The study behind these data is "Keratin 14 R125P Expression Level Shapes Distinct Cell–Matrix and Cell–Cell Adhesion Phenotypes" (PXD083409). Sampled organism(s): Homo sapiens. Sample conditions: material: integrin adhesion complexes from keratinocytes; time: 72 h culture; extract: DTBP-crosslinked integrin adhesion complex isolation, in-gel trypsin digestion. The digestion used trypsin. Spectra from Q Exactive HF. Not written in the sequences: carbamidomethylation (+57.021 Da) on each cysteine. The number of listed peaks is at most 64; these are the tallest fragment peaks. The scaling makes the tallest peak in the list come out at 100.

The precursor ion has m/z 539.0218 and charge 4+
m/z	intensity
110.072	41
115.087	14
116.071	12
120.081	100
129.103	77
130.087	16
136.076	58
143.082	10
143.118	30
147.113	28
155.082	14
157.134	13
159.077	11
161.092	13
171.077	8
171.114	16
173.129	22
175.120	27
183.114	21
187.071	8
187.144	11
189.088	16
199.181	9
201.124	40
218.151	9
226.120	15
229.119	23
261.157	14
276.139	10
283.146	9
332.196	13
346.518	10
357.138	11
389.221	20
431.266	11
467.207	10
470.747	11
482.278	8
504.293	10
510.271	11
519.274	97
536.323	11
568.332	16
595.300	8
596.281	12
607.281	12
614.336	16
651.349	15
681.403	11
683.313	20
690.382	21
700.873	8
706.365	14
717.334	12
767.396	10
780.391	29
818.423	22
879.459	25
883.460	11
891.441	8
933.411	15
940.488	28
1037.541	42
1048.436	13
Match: LDSELRGM[+15.9949]QDLVEDFKNK (confidence 0.90)
Monoisotopic mass: 2152.0470 Da
Precursor error: +5.1 ppm
Explained intensity: 30%
Bond coverage: 7 of 17
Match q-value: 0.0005
Protein: Keratin, type II cytoskeletal 6A (KRT6A, P02538)
Precursor neutral mass: 2152.058 Da
Residues whose order the peaks leave open: L1-D2, S3-L11, F15-K16
Peak identities: {"y1+": 147.11, "y2+": 261.16, "y4+": 536.32, "y5+": 651.35, "y6+": 780.39, "y7+": 879.46, "b2+": 229.12, "y1-H2O+": 129.10, "y1-NH3+": 130.09, "a2+": 201.12, "imm F": 120.08}